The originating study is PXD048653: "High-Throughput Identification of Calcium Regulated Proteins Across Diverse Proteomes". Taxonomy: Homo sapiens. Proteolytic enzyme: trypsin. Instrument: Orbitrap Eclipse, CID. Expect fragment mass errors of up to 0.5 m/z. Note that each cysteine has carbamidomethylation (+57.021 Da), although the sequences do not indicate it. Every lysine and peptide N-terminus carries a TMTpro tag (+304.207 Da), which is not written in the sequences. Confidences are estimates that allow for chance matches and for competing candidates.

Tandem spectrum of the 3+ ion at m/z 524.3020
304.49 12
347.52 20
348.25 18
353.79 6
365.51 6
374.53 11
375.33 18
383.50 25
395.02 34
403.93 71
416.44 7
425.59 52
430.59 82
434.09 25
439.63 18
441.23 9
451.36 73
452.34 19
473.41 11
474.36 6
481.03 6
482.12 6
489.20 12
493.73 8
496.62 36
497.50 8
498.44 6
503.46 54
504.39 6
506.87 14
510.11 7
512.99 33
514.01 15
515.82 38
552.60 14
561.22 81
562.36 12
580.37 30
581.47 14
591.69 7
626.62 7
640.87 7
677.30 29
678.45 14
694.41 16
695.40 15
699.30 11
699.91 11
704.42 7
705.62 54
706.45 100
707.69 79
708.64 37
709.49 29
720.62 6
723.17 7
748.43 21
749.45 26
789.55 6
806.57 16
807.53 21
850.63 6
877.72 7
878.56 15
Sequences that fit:
1. ETGITANEK: 99%
Mods: only the fixed ones
Monoisotopic mass: 1569.8859 Da
Precursor mass error: -1.1 ppm
Matched intensity: 35%
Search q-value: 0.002
Protein's organism: Homo sapiens
Neutral mass: 1569.884 Da
Order taken from the database: E1-I4
Fragment ions: {"y4^2+": 383.50, "b5-H2O^2+": 395.02, "b5^2+": 403.93, "y5^2+ or b1": 434.09, "b6^2+": 439.63, "y1": 451.36, "y1 isotope": 452.34, "b7^2+": 496.62, "b8^2+": 561.22, "y2": 580.37, "y2 isotope": 581.47, "y3": 694.41, "b4": 705.62, "b5": 806.57}